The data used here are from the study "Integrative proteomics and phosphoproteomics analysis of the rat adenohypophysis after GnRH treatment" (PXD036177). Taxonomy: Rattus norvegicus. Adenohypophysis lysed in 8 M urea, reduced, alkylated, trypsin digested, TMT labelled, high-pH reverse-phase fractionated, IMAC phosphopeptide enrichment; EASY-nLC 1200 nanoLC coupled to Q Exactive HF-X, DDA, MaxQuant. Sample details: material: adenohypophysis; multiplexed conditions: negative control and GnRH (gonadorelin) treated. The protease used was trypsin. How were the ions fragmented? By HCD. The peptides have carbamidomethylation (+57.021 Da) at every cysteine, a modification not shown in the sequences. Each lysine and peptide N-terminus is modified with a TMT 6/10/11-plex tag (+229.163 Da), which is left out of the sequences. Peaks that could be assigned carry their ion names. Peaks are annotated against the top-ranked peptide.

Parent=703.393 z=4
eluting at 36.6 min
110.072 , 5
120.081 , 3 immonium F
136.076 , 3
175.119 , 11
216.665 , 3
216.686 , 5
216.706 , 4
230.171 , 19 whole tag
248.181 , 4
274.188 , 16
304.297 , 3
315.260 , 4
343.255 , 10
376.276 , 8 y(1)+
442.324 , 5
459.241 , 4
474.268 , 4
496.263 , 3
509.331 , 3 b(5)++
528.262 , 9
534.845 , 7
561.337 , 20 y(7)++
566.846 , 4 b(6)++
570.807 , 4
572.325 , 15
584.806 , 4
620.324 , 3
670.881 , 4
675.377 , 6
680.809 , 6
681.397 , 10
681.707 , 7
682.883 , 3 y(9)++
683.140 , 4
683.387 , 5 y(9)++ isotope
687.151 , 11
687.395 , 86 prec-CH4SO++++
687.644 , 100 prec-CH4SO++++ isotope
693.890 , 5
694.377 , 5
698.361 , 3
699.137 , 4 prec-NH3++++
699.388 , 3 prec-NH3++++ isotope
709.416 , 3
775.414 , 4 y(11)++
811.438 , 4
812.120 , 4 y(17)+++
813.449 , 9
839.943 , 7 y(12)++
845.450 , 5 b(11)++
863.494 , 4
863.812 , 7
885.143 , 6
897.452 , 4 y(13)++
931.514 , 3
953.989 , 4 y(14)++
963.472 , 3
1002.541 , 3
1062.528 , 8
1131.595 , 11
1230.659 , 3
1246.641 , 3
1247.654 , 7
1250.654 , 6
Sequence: M(+15.99)KGLIDEANQDFTNRINK (confidence 90%)
Modified residues: oxidation on M1 | Theoretical neutral mass: 2809.5365 Da | Matched intensity: 52% | Backbone bonds with an ion: 8 of 17 | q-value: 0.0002 | Protein match: Fibrinogen alpha chain (Fga, P06399) | Species: Rattus norvegicus | Measured neutral mass: 2809.543 Da | Order not shown by the fragments: K2-L4, A8-N9, Q10-D11, F12-N17
Likely interfering peptide: IVQMTEAEVR (2+, m/z 702.89): 175.119 -> y(1)+ | 274.188 -> y(2)+ | 442.324 -> b(2)+ | 474.268 -> y(4)+ | 931.514 -> b(6)+ | 1062.528 -> y(9)+ | 1131.595 -> b(8)+ | 1230.659 -> b(9)+